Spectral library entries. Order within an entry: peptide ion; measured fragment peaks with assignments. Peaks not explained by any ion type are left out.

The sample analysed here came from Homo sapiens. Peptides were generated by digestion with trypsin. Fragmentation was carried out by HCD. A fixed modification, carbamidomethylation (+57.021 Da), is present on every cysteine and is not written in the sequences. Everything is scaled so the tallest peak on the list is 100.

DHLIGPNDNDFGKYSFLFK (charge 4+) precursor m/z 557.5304
```
[110.072, 9] immonium H
[120.082, 100] immonium F
[127.088, 8] internal GP-CO
[129.103, 32] y1-H2O
[130.087, 12] y1-NH3
[136.077, 22] immonium Y
[147.114, 20] y1
[155.083, 8] internal GP
[186.125, 8] internal GK
[212.105, 10] internal PN
[225.100, 7] a2
[230.078, 7] internal ND
[235.109, 9] internal SF
[253.095, 78] b2
[294.183, 25] y2
[345.107, 5] internal DND
[348.169, 6] b3-H2O
[366.180, 67] b3
[407.270, 8] y3
[479.264, 20] b4
[495.283, 8] y8^2
[508.291, 6] a5
[536.287, 80] b5
[554.334, 6] y4
[564.609, 5] y14^3
[568.813, 19] y9^2
[626.327, 7] y10^2
[641.367, 14] y5
[683.351, 10] y11^2
[740.865, 12] y12^2
[789.371, 7] y13-NH3^2
[797.882, 12] y13^2
[798.391, 15] y13^2 13C
[804.437, 23] y6
[989.552, 12] y8
```
Probability correct: 0.99

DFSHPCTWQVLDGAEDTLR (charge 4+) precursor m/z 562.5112
```
[101.071, 32] immonium Q
[102.056, 45] immonium E
[110.072, 29] immonium H
[120.081, 95] immonium F
[159.092, 83] immonium W
[175.120, 83] y1
[235.108, 67] a2
[263.103, 31] b2
[286.140, 44] internal LDG
[288.203, 26] y2
[389.251, 59] y3
[504.279, 79] y4
[507.204, 18] b8-H2O^2
[516.212, 34] b8^2
[580.236, 26] b9^2
[580.740, 33] b9^2 13C
[633.323, 69] y5
[761.381, 79] y7
[845.326, 38] b7
[876.401, 100] y8
[989.484, 20] y9
[1031.405, 23] b8
[1159.467, 45] b9
```
Probability correct: 0.99

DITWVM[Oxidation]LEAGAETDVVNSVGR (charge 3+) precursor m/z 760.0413
```
[129.066, 6] internal AG
[159.092, 18] immonium W
[175.120, 6] y1
[187.108, 4] internal SV
[201.088, 6] internal EA
[201.124, 46] a2
[217.083, 6] internal TD
[229.119, 23] b2
[232.141, 21] y2
[247.112, 8] internal VM[Oxidation]
[258.110, 5] internal EAG
[260.140, 6] internal TW-CO
[261.126, 7] internal M[Oxidation]L
[283.141, 5] internal VNS-H2O
[288.135, 10] internal TW
[301.152, 4] internal VNS
[312.157, 10] b3-H2O
[316.151, 5] internal TDV
[329.149, 4] internal EAGA
[330.168, 17] b3
[331.210, 8] y3
[346.125, 4] internal ETD
[390.170, 9] internal M[Oxidation]LE
[418.242, 23] y4
[433.192, 6] internal WVM[Oxidation]
[489.242, 6] internal VM[Oxidation]LE
[498.236, 20] b4-H2O
[515.260, 10] y5-NH3
[516.249, 11] b4
[532.286, 75] y5
[597.306, 4] b5-H2O
[614.332, 8] y6-NH3
[615.319, 12] b5
[631.355, 100] y6
[730.423, 44] y7
[744.344, 5] b6-H2O
[762.352, 9] b6
[845.450, 48] y8
[857.431, 4] b7-H2O
[875.432, 7] b7
[946.499, 47] y9
[1004.474, 8] b8
[1057.527, 9] y10-H2O
[1075.539, 25] y10
[1132.539, 7] b10
[1146.582, 5] y11
[1185.587, 9] y12-H2O
[1256.620, 5] y13-H2O
[1274.637, 9] y13
```
Probability correct: 0.99

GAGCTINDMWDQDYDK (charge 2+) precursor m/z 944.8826
```
[101.071, 21] a2
[129.066, 25] b2
[129.103, 29] y1-H2O
[130.087, 17] y1-NH3
[133.043, 41] immonium C(cam)
[136.076, 27] immonium Y
[147.113, 39] y1
[159.092, 13] immonium W
[186.089, 16] b3
[187.144, 11] internal TI-CO
[215.139, 13] internal TI
[218.060, 13] internal GC
[244.094, 10] internal DQ
[262.141, 45] y2
[301.097, 14] internal GCT-H2O
[318.124, 20] a4
[319.108, 12] internal GCT
[346.118, 27] b4
[425.204, 45] y3
[429.155, 20] b5-H2O
[447.164, 15] b5
[540.232, 47] y4
[542.240, 28] b6-H2O
[650.273, 12] y5-H2O
[651.265, 37] y5-NH3
[668.288, 54] y5
[772.298, 12] b8-NH3
[783.317, 98] y6
[969.397, 77] y7
[1100.437, 43] y8
[1215.469, 43] y9
[1329.508, 100] y10
[1442.596, 26] y11
[1543.646, 28] y12
```
Probability correct: 0.99

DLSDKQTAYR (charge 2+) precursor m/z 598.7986
```
[101.072, 5] immonium Q
[112.087, 5] immonium R-NH3
[157.108, 8] y1-H2O
[158.092, 5] y1-NH3
[175.119, 54] y1
[201.123, 100] a2
[212.104, 6] internal QT-H2O
[229.118, 32] b2
[230.116, 5] internal QT
[244.129, 8] internal DK
[316.151, 6] b3
[321.157, 5] y2-NH3
[331.161, 5] internal SDK
[338.183, 7] y2
[383.714, 18] y6^2
[409.221, 11] y3
[441.227, 10] y7^2
[475.739, 9] y8-H2O^2
[476.234, 7] y8-NH3^2
[484.744, 43] y8^2
[510.267, 31] y4
[532.278, 5] y9-H2O^2
[541.286, 23] y9^2
[590.292, 24] parent-NH3^2
[620.317, 5] y5-H2O
[621.300, 6] y5-NH3
[638.326, 48] y5
[766.421, 26] y6
[881.449, 25] y7
[950.467, 5] y8-H2O
[968.480, 47] y8
```
Probability correct: 0.99